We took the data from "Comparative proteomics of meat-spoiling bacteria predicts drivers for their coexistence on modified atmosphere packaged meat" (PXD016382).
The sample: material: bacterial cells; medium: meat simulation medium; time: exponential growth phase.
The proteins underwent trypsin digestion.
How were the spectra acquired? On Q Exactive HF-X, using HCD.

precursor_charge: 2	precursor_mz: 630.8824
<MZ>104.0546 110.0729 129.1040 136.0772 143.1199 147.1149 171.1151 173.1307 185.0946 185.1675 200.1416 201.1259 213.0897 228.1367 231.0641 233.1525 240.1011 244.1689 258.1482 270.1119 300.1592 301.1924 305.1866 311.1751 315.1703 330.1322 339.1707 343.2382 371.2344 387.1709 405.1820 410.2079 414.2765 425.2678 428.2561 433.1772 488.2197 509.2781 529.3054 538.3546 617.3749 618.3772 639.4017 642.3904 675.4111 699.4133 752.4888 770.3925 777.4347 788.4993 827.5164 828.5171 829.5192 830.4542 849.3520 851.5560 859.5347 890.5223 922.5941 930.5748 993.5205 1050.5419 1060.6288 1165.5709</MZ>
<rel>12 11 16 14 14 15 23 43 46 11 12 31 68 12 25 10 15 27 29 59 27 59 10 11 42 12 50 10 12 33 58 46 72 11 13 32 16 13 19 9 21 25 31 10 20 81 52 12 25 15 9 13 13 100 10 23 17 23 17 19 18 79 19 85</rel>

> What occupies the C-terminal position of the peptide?
Arginine, i.e. R.

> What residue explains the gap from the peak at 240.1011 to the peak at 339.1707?
The spacing of 99.0696 matches valine (V), whose residue mass is 99.0684.

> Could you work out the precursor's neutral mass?
Subtract 1.00728 from the m/z and multiply the result by 2: 1259.750 Da.

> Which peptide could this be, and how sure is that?
(-17.03)-QQVAVLTIHLR
Match probability: 99%

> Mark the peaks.
110.0729 (imm. H), 240.1011 (b2), 311.1751 (a3), 339.1707 (b3), 410.2079 (b4), 425.2678 (y3), 509.2781 (b5), 538.3546 (y4), 639.4017 (y5), 752.4888 (y6), 851.5560 (y7), 922.5941 (y8)
Another precursor seems to contribute: TVGIIGFGAIGQK [z=2] - 147.1149 (y1), 201.1259 (b2), 258.1482 (b3), 371.2344 (b4), 777.4347 (y8), 890.5223 (y9), 1060.6288 (y11)